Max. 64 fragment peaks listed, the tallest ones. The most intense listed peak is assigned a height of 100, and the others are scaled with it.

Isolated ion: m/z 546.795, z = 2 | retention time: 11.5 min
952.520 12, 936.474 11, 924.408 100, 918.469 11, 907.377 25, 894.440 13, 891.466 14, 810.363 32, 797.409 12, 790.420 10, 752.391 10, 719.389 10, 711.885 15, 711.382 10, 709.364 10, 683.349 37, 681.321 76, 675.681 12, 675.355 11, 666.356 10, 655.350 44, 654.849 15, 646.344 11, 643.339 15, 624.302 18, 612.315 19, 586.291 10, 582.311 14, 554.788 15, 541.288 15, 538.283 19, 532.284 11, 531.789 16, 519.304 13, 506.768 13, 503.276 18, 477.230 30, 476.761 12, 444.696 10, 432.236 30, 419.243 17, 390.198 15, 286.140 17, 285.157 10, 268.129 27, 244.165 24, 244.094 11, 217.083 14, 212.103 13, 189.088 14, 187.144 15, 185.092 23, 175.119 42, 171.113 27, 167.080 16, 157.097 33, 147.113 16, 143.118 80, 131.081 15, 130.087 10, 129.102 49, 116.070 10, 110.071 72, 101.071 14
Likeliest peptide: SPTAEYIRR
Estimated probability: 95%
Calculated mass: 1091.5724 Da
Matched intensity: 18%
Taxon: Akkermansia muciniphila
What each peak is:
ion	m/z
a2	157.097
b2-H2O	167.080
y1	175.119
b2	185.092
b3-H2O	268.129
b3	286.140
y8^2	503.276
prec-NH3^2	538.283
y5-NH3	719.389
y6-NH3	790.420
y7-NH3	891.466
b8	918.469
Likely co-fragmented peptide: AVNEGFSGGEK [z=2] - y1 147.113, b2 171.113, b3 285.157, y4 390.198, y5 477.230, y6 624.302, y7 681.321, y8 810.363, y9 924.408

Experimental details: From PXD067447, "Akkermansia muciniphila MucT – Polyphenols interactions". The biological material was derived from Akkermansia muciniphila ATCC BAA-835. The protease here was trypsin. Instrument: Orbitrap Exploris 480 (fragmentation by HCD).